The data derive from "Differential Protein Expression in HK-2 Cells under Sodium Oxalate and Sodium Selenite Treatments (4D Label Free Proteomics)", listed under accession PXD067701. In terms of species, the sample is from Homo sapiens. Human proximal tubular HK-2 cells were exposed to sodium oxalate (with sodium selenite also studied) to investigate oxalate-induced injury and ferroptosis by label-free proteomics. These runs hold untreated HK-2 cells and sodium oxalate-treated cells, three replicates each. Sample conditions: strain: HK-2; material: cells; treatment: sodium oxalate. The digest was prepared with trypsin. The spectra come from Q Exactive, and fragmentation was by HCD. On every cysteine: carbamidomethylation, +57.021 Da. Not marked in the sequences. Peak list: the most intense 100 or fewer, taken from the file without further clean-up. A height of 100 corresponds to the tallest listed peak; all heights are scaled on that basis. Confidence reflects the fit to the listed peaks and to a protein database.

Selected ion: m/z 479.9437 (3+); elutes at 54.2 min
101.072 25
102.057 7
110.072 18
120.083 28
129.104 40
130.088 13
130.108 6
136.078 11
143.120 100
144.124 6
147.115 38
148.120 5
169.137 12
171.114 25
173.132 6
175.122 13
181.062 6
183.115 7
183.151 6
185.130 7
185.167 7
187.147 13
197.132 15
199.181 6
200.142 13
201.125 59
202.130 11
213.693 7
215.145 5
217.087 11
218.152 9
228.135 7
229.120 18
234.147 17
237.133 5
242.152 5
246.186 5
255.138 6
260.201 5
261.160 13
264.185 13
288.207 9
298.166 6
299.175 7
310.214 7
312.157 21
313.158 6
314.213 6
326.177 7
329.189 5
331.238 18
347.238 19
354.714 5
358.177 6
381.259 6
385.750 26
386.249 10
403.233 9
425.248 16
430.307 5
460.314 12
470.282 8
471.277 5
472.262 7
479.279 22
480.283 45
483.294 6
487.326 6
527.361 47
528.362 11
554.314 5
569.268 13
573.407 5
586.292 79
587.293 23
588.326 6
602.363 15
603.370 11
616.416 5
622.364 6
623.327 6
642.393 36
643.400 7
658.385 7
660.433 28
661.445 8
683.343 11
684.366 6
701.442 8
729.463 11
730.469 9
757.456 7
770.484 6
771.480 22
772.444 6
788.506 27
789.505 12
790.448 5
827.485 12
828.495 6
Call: DLKDNPLDPVLAK (prob. 0.99)
PTMs: none; Calculated monoisotopic mass: 1436.7875 Da; Cleavages seen: 9 of 12; From protein: Leucine-rich repeat-containing protein 59 (LRRC59, Q96AG4); Residues: 114-126; Protein's organism: Homo sapiens; Cleavage: one end was not made by the enzyme
Ion assignments:
| m/z | ion |
|---|---|
| 586.292 | b5 |
| 201.125 | a2 |
| 527.361 | y5 |
| 129.104 | y1-H2O |
| 147.115 | y1 |
| 642.393 | y6 |
| 587.293 | b5 M+1 |
| 312.157 | int DPV |
| 331.238 | y3 |
| 229.120 | b2 |
| 425.248 | int LDPV |
| 200.142 | y2-H2O |
| 264.185 | y5^2 |
| 569.268 | b5-NH3 |
| 130.088 | y1-NH3 |
| 202.130 | a2 M+1 |
| 528.362 | y5 M+1 |
| 683.343 | b6 |
| 218.152 | y2 |
| 326.177 | int PLD |
| 643.400 | y6 M+1 |
| 310.214 | int PVL |
| 358.177 | int KDN |
| 313.158 | int DPV M+1 |
| 130.108 | y1-H2O M+1 |
| 314.213 | y3-NH3 |
| 430.307 | y4 |